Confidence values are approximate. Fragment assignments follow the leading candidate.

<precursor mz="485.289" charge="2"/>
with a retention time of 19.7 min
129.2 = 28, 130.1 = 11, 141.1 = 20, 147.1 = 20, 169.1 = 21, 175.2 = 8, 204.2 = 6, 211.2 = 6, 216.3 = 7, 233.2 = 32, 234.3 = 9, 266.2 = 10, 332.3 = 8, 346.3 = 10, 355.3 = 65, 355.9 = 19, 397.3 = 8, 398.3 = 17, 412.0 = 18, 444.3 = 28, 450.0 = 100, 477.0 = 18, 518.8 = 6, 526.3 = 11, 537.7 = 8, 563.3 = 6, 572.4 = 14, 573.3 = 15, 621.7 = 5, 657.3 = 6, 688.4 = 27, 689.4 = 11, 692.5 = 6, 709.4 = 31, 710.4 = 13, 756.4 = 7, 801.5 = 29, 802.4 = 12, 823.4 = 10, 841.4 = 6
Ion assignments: 147.1 (y(1)); 204.2 (y(2)); 332.3 (y(3)); 573.3 (y(5)); 688.4 (y(6)); 801.5 (y(7)); 450.0 (y(8)++); 169.1 (b(2)); 397.3 (b(4)); 823.4 (b(8)); 141.1 (a(2)); 689.4 (y(6) iso1); 802.4 (y(7) iso1)
ID: APLDIQKGK, probability 99%
Molecular formula: C43H76N12O13; Share of listed intensity explained: 41%; Cleavages seen: 7 of 8; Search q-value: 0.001; Taxon: Mus musculus; Neutral mass: 968.563 Da

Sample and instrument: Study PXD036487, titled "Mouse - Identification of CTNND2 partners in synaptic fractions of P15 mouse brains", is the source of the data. Species of origin: Mus musculus. Sample conditions: strain: Swiss; material: brain synaptic membrane fraction; time: postnatal day 15. The protein sample was treated with trypsin for digestion. Fragmentation by HCD; spectra measured on Orbitrap Fusion. Fragment masses are of low resolution, good to about 0.5 m/z.